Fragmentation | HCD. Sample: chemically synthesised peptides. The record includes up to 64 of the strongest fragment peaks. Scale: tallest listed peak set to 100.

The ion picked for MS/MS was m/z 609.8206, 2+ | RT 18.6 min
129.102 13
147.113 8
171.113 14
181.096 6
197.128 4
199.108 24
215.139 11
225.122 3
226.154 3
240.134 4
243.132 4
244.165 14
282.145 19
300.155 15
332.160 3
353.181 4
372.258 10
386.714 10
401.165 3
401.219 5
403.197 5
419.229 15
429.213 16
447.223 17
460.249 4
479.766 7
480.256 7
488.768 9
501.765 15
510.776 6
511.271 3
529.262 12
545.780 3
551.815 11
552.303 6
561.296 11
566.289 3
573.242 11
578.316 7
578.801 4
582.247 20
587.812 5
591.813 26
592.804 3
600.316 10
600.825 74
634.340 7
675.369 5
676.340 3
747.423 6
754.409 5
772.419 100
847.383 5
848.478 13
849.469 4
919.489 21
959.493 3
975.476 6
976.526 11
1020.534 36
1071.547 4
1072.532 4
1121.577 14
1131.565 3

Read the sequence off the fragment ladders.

The precursor ion (m/z 609.8206, charge 2+) has a neutral mass of 1217.627 Da.

y ladder, read from the C-terminal end, beginning with water plus a proton (19.018):
y1 147.113: +128.095 = K
y2 244.165: +97.052 = P
y3 372.258: +128.093 = K
y(n) 675.369: +303.111 = a gap (residues unknown)
y(n) 772.419: +97.050 = P
y(n) 919.489: +147.070 = F
y(n) 1020.534: +101.045 = T
y(n) 1121.577: +101.043 = T
Remaining mass between the last y ion and MH+: 97.06 = P

From a start of one proton (1.007), the b ions read from the N-terminal end:
b2 199.108: +198.101 = a gap (could be P + T, in either order)
b3 300.155: +101.047 = T
b4 447.223: +147.068 = F
b(n) 847.383: +400.160 = a gap (residues unknown)
b(n) 975.476: +128.093 = K
b(n) 1072.532: +97.056 = P
Difference between MH+ less water and the last b ion: 128.09 = K

What the steps support is PTTFP<gap 303.111>KPK; they leave the rest open.

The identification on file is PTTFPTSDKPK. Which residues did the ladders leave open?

TSD accounts for the 303.111 gap (calc. 303.107).
Its calculated mass is 1217.629 Da, and the precursor gives 1217.627.

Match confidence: 0.99
Fragment assignments: y7 (772.419), y9 (1020.534), b2 (199.108), y8 (919.489), b3-H2O (282.145), b4 (447.223), b4-H2O (429.213), a4 (419.229), y9-H2O 2+ (501.765), b3 (300.155), a2 (171.113), y10 (1121.577), y2 (244.165), y1-H2O (129.102), int. PTSDK (529.262), y10 2+ (561.296), y3 (372.258), y7 2+ (386.714), y1 (147.113), b9 (975.476), b2-H2O (181.096), y9 2+ (510.776), y6 (675.369), b8 (847.383), y7-H2O (754.409), y8 2+ (460.249), b10 (1072.532), int. PTSD (401.165), y2-H2O (226.154)